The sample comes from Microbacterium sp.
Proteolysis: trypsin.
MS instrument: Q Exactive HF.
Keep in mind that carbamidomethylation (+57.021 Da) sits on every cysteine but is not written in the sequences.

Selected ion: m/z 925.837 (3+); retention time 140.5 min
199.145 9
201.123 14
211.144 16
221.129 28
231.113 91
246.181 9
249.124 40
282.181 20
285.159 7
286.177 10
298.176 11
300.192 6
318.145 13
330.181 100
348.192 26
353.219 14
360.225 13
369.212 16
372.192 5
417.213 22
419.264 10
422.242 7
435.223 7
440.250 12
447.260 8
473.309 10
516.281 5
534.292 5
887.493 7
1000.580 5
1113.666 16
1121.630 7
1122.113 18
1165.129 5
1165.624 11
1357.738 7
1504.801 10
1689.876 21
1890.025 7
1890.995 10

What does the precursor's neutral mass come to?
It comes to 2774.489 Da, via (m/z − 1.00728) × 3.

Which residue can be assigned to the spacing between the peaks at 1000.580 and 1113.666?
That is a gap of 113.086, so it matches leucine or isoleucine (L/I) (residue mass 113.084).

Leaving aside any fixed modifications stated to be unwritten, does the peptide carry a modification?
No modification to report.

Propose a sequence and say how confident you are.
FTVVSPLAASLGQFEDILREELNVK
Assignment confidence: almost certain

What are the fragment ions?
246.181 = y2+, 360.225 = y3+, 473.309 = y4+, 887.493 = y7+, 1000.580 = y8+, 1113.666 = y9+, 1357.738 = y11+, 1504.801 = y12+, 1689.876 = y14+, 1165.129 = y21++, 249.124 = b2+, 348.192 = b3+, 447.260 = b4+, 534.292 = b5+, 231.113 = b2-H2O+, 330.181 = b3-H2O+, 516.281 = b5-H2O+, 221.129 = a2+, 419.264 = a4+, 199.145 = int. VV, 201.123 = int. TV, 211.144 = int. PL, 282.181 = int. PLA, 286.177 = int. VVS, 298.176 = int. SPL, 300.192 = int. TVV, 353.219 = int. PLAA, 369.212 = int. SPLA, 440.250 = int. PLAAS, 1165.624 = y21++ iso1

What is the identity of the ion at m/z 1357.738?
The m/z 1357.738 peak is y11+, meaning the last 11 residues (EDILREELNVK), charge 1+.

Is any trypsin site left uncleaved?
Count: 1. Location: after R19.

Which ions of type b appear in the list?
b2, b3, b4 and b5.